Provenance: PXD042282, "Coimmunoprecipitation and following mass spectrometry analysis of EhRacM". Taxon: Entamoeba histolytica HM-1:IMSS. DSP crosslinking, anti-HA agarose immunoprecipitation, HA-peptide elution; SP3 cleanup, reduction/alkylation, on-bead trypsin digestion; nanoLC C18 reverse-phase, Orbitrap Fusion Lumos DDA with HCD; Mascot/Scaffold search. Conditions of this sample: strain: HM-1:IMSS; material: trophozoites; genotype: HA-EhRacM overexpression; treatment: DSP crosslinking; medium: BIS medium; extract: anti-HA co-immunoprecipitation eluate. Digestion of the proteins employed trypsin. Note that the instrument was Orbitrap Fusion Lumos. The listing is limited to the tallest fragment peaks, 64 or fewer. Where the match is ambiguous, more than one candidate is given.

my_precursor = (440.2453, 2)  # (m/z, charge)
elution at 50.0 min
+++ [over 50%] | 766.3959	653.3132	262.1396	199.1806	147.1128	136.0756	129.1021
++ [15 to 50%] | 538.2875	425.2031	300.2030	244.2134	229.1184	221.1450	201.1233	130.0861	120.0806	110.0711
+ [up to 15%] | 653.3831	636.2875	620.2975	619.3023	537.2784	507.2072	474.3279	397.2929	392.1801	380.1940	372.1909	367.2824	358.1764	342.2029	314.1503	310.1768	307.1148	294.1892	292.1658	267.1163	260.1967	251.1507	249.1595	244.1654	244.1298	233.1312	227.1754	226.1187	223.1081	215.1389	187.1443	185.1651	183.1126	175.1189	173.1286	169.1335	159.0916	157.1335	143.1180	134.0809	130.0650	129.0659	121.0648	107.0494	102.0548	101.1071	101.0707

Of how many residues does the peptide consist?
Residue count: 7.

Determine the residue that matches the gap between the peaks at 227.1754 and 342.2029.
Gap 115.0275: aspartate (D), residue mass 115.0269.

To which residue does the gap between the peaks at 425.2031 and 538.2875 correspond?
The spacing of 113.0844 matches leucine or isoleucine (L/I), whose residue mass is 113.0841.

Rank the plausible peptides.
IIDLYDK 99%

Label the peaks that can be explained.
a2 (199.1806) | y5 (653.3132) | imm. Y (136.0756) | y1-H2O (129.1021) | y2 (262.1396) | y6 (766.3959) | y1 (147.1128) | y3 (425.2031) | int. ID-CO (201.1233) | y4 (538.2875) | y1-NH3 (130.0861) | int. ID (229.1184) | b3 (342.2029) | b2 (227.1754) | int. DLY (392.1801) | y2-H2O (244.1298) | int. DLYD (507.2072) | y5-NH3 (636.2875) | imm. K (101.1071)

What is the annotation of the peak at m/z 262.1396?
The m/z 262.1396 peak is y2, meaning the last 2 residues (DK), charge 1+.

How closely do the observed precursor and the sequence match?
m/z calculated: 440.2447. Resulting error: +1.3 ppm.